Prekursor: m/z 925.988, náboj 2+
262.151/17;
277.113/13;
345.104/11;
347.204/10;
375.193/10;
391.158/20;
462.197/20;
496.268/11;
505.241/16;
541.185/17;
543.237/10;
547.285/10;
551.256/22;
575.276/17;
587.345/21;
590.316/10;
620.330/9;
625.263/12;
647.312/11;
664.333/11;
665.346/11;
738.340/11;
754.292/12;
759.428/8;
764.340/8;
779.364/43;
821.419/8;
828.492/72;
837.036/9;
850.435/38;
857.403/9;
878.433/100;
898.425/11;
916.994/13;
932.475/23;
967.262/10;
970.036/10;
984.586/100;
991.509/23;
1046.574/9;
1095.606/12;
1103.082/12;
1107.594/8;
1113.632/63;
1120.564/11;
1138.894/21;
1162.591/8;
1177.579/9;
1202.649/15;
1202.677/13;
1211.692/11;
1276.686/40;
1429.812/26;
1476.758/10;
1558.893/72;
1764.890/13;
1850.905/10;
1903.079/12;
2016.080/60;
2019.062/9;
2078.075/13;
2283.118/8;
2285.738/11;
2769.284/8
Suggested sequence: IGGFEAYEGVLQLVEAR
Confidence: probable
Modifications: none
Calculated monoisotopic mass: 1849.9574 Da
Bond coverage: 6 of 16
From protein: ATP-dependent 6-phosphofructokinase, liver type (Pfkl, P12382)
Location: 495-511
Taxon: Mus musculus
Stretches of unproven order: I1-A6, G9-V10, L11-Q12, L13-V14, E15-R17
Ion assignments: 984.586 (y9), 828.492 (y7), 1113.632 (y10), 1276.686 (y11), 587.345 (y5), 391.158 (int GGFE), 575.276 (b6), 916.994 (parent-H2O(2+)), 1095.606 (y10-H2O), 665.346 (y12-H2O(2+)), 738.340 (b7), 375.193 (y3), 547.285 (a6), 1476.758 (b14)

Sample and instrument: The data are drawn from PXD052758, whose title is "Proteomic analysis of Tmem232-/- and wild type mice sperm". The sample was sourced from Mus musculus. The sample: material: sperm from caudal epididymis; time: 8 weeks old; multiplexed genotypes: Tmem232 knockout and wild type. The sample was digested using trypsin. Instrument of acquisition: timsTOF Pro. The peak lists were processed by MaxQuant, which moves fragments of known charge to their 1+ m/z.